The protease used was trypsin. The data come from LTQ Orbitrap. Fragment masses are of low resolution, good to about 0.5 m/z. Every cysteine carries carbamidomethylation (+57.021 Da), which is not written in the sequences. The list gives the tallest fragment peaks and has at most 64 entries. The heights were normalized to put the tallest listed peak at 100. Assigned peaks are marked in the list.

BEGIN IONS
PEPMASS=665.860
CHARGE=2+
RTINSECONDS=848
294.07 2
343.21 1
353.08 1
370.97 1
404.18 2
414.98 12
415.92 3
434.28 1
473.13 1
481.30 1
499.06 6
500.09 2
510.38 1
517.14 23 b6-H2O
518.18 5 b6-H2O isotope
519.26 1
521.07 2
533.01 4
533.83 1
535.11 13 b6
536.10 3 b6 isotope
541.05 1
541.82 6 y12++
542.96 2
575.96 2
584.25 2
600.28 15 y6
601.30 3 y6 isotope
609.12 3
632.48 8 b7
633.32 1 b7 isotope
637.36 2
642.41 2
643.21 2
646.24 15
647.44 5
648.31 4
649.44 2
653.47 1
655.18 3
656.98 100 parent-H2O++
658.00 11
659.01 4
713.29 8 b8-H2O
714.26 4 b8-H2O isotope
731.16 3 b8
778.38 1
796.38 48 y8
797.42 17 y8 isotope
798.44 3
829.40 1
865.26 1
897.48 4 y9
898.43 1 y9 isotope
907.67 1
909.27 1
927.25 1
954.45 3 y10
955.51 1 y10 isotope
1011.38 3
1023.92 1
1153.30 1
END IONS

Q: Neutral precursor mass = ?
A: Applying (m/z − 1.00728) × 2 yields 1329.705 Da.

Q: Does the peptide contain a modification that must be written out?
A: No, none.

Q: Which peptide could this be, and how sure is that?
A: FTAGGTPVPVTGAR
Confidence in the match: 99%

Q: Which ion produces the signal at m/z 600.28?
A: At m/z 600.28 the ion is y6, which denotes the last 6 residues (PVTGAR), charge 1+.